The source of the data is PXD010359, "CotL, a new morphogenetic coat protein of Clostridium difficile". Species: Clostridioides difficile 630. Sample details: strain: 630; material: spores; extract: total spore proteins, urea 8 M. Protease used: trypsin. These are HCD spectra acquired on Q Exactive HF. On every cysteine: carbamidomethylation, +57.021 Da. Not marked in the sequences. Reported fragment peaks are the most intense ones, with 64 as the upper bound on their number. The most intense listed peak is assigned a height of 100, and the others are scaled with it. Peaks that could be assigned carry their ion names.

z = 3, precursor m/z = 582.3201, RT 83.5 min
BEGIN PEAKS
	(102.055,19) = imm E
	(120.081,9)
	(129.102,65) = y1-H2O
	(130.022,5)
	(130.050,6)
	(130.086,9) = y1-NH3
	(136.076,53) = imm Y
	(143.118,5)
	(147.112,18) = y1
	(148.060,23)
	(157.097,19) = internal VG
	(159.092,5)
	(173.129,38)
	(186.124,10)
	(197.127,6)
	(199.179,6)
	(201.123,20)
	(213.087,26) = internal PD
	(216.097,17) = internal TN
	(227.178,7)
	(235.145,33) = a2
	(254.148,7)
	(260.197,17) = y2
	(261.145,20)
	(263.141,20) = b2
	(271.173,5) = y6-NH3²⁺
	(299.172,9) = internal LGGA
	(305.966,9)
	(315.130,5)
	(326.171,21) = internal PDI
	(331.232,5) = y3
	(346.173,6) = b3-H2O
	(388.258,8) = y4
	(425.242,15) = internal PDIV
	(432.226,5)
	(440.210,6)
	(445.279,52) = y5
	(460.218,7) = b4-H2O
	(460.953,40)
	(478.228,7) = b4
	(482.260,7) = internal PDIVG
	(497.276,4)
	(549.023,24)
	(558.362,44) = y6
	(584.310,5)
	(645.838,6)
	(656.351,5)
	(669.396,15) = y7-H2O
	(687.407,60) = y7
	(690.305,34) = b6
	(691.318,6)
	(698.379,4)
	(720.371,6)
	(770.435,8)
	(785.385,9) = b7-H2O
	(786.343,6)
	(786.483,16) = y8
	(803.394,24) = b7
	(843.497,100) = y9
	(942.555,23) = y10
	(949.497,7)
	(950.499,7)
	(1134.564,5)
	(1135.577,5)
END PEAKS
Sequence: VYTNPDIVGVELGGALK
Assignment confidence: 99%
Competing matches: none
Modifications: none
Theoretical neutral mass: 1743.9407 Da
Precursor mass error: -1.3 ppm
Explained intensity: 70%
Cleavages seen: 13 of 16
Source protein: Glycerol-3-phosphate dehydrogenase [NAD(P)+] (gpsA, Q182W5)
Location: 177-193
Precursor neutral mass: 1743.938 Da